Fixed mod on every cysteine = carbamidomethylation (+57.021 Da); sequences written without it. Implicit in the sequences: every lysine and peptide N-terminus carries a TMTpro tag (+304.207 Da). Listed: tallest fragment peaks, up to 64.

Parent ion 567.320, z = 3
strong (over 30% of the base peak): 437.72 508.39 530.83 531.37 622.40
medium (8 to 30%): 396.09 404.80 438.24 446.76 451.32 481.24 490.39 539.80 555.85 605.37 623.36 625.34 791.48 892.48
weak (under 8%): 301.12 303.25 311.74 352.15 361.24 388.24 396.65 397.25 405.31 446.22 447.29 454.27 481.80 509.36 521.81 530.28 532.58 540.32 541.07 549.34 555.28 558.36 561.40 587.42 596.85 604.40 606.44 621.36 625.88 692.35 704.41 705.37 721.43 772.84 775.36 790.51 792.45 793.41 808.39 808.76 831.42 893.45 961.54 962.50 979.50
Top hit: DSNATVSVNGK
Confidence: 0.99
Runners-up: -
PTMs: only the fixed ones
Calculated mass: 1698.9398 Da
Matched intensity: 73%
Protein match: Dimeric protein (KY5_3683c, A0A291QAI4)
Residues: 249-259
Species: Streptomyces formicae
Stretches of unproven order: D1-N3
Peak annotations: 530.83 is b8-H2O++; 622.40 is y3; 437.72 is b6-H2O++; 508.39 is y2; 490.39 is b7++ or y2-H2O; 481.24 is b7-H2O++; 605.37 is y3-NH3; 892.48 is b6; 446.76 is b6++; 791.48 is y5-NH3; 539.80 is b8++; 623.36 is y3 13C; 625.34 is b10++; 404.80 is y5++; 451.32 is y1; 961.54 is b7-H2O; 704.41 is y4-NH3; 793.41 is b5; 893.45 is b6 13C; 509.36 is y2 13C; 792.45 is y5-NH3 13C; 775.36 is b5-H2O; 621.36 is b3; 979.50 is b7; 721.43 is y4; 692.35 is b4; 790.51 is y5-H2O; 606.44 is y3-NH3 13C; 361.24 is y4++; 705.37 is y4-NH3 13C

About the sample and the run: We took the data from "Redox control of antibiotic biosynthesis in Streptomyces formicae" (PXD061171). In terms of species, the sample is from Streptomyces formicae. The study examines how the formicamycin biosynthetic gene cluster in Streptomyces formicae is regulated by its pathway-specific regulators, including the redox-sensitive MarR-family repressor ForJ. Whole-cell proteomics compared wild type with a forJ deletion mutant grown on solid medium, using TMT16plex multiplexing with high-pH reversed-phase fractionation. Conditions of this sample: material: whole-cell biomass; medium: SFM agar; time: 5 days growth. Digestion: trypsin. The spectra come from Orbitrap Eclipse, and fragmentation was by CID. Fragment masses are of low resolution, good to about 0.5 m/z.